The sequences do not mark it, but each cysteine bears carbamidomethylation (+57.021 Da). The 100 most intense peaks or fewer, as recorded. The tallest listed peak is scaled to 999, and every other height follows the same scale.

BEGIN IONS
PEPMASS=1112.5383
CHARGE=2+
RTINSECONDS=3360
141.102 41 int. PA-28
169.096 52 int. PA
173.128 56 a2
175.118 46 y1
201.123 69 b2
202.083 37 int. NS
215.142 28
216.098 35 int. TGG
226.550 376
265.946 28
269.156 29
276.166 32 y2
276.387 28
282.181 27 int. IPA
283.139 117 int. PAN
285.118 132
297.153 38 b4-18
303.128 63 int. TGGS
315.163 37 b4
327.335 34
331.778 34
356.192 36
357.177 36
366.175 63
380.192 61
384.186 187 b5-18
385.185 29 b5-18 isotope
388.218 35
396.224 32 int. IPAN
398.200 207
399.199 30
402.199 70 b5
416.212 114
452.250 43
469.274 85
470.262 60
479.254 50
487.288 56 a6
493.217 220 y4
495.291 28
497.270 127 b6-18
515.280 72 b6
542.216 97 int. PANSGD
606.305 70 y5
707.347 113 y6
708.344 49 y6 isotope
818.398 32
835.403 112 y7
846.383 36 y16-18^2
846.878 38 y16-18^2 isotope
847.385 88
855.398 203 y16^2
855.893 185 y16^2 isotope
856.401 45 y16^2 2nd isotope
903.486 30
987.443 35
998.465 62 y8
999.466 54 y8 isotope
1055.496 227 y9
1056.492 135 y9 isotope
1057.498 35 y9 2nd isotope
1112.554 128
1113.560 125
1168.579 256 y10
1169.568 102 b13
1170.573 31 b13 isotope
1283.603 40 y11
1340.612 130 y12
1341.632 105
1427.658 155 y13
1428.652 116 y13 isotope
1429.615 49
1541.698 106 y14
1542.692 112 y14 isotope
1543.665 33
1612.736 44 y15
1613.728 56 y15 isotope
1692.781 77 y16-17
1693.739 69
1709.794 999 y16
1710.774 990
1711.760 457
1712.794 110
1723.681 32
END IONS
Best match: VTGGSIPANSGDLGYQTIGCTR - 99%
Mods: only the fixed ones
Calculated monoisotopic mass: 2223.0590 Da
Mass error: +1.4 ppm
Share of listed intensity explained: 57%
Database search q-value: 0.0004
Precursor neutral mass: 2223.062 Da
Residues the ladder does not order: V1-T2, G19-C20

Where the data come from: Experimental condition: material: tomb wall material. Cleaved with trypsin. The mass spectrometer used for acquisition was Orbitrap Exploris 480.